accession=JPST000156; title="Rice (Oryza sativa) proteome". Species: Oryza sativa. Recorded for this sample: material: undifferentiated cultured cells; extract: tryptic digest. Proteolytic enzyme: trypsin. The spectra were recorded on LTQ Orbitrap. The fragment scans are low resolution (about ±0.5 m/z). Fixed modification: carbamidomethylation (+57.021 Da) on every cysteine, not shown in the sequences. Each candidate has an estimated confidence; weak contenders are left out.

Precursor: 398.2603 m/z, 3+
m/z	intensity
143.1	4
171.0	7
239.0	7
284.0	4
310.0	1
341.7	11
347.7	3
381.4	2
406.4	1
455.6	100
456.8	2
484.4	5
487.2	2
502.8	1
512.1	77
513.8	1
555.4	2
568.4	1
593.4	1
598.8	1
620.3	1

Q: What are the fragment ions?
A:
555.4	y5
455.6	y8++
512.1	y9++
341.7	y9+++
171.0	b2
284.0	b3
381.4	b4
143.1	a2

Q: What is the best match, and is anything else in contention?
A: GLLPEKPIVVK
Posterior probability: 0.99

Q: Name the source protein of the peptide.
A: 60S ribosomal protein L27a (P0616D06.101, A0A0P0X901), residues 113 to 123; it is shared, with other genes numbering 1.

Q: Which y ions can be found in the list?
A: y5, y8 and y9.

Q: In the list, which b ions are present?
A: b2, b3 and b4.

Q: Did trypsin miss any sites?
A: It has none.